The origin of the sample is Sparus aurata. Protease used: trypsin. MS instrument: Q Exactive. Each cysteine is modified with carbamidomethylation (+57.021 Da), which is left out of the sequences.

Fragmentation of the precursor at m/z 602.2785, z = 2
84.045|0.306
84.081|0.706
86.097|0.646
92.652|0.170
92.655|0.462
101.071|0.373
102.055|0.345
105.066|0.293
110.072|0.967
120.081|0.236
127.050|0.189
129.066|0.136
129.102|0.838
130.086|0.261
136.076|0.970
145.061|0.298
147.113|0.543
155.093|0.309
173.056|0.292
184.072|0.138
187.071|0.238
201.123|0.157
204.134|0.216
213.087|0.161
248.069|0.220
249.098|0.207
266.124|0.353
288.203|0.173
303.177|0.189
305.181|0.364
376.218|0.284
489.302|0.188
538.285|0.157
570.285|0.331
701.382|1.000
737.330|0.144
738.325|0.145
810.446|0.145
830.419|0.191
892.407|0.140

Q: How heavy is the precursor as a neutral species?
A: First m/z − 1.00728, then × 2: 1202.542 Da.

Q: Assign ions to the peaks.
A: 147.11 is y1 +K, 204.13 is y2 +G, 305.18 is y3 +T, 376.22 is y4 +A, 489.30 is y5 +I, 701.38 is y7 +PD, 830.42 is y8 +E, 173.06 is b2 +GD, 129.10 is y1-H2O, 130.09 is y1-NH3, 145.06 is a2, 84.05 is immonium E-H2O, 84.08 is immonium K-NH3, 86.10 is immonium L/I, 102.06 is immonium E

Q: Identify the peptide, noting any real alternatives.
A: GDGSGEPDIATGK
Confidence: almost certain, 99%

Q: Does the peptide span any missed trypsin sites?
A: There are none.

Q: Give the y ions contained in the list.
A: y1, y2, y3, y4, y5, y7 and y8.

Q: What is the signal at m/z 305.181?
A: The m/z 305.181 peak is y3, meaning the last 3 residues (TGK), charge 1+.